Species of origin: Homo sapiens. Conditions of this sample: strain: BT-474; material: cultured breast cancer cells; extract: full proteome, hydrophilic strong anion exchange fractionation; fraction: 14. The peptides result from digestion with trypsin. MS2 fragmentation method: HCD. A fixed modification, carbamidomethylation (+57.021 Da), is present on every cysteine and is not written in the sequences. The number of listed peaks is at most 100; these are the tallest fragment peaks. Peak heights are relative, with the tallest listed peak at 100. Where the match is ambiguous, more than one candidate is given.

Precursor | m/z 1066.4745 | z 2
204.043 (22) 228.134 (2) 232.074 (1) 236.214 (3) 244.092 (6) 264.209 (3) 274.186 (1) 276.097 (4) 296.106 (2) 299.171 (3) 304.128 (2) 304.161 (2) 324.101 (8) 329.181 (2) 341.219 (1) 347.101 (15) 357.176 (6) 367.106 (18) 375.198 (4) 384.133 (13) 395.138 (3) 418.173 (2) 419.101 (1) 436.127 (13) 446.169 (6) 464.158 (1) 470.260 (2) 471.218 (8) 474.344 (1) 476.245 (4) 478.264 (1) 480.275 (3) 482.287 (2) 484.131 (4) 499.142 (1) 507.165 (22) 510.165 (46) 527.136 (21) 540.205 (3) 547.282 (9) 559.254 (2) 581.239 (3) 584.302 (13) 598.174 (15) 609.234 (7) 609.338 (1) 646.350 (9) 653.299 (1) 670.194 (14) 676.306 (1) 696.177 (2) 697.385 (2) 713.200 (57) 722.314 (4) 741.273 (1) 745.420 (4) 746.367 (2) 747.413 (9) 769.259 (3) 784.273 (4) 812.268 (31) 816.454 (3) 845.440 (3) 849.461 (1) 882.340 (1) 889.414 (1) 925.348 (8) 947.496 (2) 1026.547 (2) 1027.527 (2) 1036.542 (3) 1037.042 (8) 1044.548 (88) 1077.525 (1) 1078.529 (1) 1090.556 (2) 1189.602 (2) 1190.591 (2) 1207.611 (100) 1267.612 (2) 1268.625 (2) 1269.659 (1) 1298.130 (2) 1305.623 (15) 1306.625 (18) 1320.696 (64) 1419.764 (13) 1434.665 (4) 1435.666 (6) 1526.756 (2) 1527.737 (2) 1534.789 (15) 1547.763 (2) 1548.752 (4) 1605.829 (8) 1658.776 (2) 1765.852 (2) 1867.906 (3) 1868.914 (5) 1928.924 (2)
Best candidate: [Carbamyl]-CYCADVIYPMAVVATAER
Certainty: 90%
Mods: carbamylation on the N-terminus
Elemental formula: C91H142N24O29S3
Mass error: -9.0 ppm
Share of listed intensity explained: 69%
Protein's organism: Homo sapiens
Peak labels:
y2	304.161
y3	375.198
y4	476.245
y5	547.282
y6	646.350
y7	745.420
y8	816.454
y9	947.496
y10	1044.548
y11	1207.611
y12	1320.696
y13	1419.764
y14	1534.789
y15	1605.829
y16	1765.852
y17	1928.924
b1	204.043
b2	367.106
b3	527.136
b4	598.174
b5	713.200
b6	812.268
b7	925.348
y10-H2O	1026.547
y10-NH3	1027.527
y11-H2O	1189.602
y11-NH3	1190.591
a3	499.142
a6	784.273
int CA	232.074
int YC-CO	296.106
int YC	324.101
int AVVA	341.219
int CAD	347.101
int YCA	395.138
int CADV	446.169
int YCAD	510.165